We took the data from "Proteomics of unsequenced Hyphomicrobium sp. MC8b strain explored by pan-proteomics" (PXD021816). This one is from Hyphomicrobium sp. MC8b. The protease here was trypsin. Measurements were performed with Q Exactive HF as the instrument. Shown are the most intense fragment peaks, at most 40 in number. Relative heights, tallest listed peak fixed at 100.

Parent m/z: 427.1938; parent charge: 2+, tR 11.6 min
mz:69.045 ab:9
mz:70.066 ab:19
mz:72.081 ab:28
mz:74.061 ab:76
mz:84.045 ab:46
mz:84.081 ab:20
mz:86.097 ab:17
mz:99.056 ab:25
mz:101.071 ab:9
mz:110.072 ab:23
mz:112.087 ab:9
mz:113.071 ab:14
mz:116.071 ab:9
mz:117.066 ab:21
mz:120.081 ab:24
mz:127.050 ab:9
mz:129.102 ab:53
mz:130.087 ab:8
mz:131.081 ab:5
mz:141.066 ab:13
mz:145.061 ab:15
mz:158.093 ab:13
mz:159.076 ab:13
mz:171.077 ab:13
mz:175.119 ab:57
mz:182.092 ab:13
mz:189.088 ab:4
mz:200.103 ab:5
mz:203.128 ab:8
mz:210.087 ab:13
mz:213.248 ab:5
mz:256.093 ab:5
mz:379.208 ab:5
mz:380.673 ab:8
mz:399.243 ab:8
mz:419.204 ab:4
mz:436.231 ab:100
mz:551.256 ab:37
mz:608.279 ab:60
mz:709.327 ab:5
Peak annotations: y1 +R (175.119) | y3 +GF (379.208) | y4 +G (436.231) | y5 +D (551.256) | y6 +G (608.279) | y7 +T (709.327) | b2 +GS (145.061) | y1-NH3 (158.093) | y4-NH3 (419.204) | b2-H2O (127.050) | a2 (117.066) | TG-CO internal (131.081) | TG-H2O internal (141.066) | TG internal (159.076) | ST-H2O internal (171.077) | ST internal (189.088) | imm. T (74.061) | imm. R-NH3 (112.087) | imm. F (120.081)
Suggested sequence: GSTGDGGFR
Certainty: 99%
PTMs: none; Elemental formula: C34H52N12O14; Calculated monoisotopic mass: 852.3726 Da; Bonds covered: 6 of 8; From protein: ATP-dependent RNA helicase SUPV3L1/SUV3 (SAMN04488557_3139, A0A1I7NS09); Protein positions: 774-782